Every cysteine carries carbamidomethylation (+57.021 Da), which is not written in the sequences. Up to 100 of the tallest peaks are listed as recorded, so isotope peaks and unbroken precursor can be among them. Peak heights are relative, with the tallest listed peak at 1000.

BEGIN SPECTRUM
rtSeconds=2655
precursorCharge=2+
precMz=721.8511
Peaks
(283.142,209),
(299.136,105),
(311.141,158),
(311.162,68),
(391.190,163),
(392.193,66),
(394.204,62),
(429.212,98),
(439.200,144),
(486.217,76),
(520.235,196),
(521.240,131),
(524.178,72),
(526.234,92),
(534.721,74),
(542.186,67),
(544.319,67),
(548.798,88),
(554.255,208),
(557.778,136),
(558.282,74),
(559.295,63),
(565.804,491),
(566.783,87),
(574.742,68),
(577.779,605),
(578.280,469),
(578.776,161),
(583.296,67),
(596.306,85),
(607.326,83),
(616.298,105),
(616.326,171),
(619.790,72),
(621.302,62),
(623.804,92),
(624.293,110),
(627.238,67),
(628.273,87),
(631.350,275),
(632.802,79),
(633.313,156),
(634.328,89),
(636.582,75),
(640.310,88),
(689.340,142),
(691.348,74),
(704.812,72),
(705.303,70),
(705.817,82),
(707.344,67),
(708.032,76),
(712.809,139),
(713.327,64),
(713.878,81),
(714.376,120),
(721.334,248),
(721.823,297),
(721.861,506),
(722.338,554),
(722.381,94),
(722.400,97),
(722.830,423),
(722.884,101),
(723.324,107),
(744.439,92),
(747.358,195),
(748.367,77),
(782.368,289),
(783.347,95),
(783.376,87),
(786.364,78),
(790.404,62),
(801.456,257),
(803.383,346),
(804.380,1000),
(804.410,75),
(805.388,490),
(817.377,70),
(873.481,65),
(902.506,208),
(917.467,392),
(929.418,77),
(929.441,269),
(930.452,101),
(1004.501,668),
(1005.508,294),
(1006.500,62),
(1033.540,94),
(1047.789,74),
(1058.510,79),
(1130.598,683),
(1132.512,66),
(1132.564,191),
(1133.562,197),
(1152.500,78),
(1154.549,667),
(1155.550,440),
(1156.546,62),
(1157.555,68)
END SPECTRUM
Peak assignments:
283.142	a2
311.141	b2
391.190	y3
392.193	y3 13C
439.200	b3
520.235	y4
521.240	y4 13C
526.234	b4
557.778	y10-H2O(2+)
558.282	y10-H2O(2+) 13C
566.783	y10(2+)
616.298	y5-NH3
621.302	b5-H2O
633.313	y5
713.327	precursor-NH3(2+)
747.358	y6
748.367	y6 13C
786.364	y7-H2O
804.380	y7
805.388	y7 13C
917.467	y8
1004.501	y9
1005.508	y9 13C
1132.564	y10
1133.562	y10 13C
Proposed sequence: FYQSLGNIETDR - very high
Molecular formula: C63H95N17O22 | Theoretical neutral mass: 1441.6838 Da | Mass error: +2.7 ppm | Bonds covered: 8 of 11 | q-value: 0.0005

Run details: Species: Adineta vaga. Experimental condition: material: whole animal soluble protein extract. The sample was digested using trypsin. MS instrument: timsTOF Pro.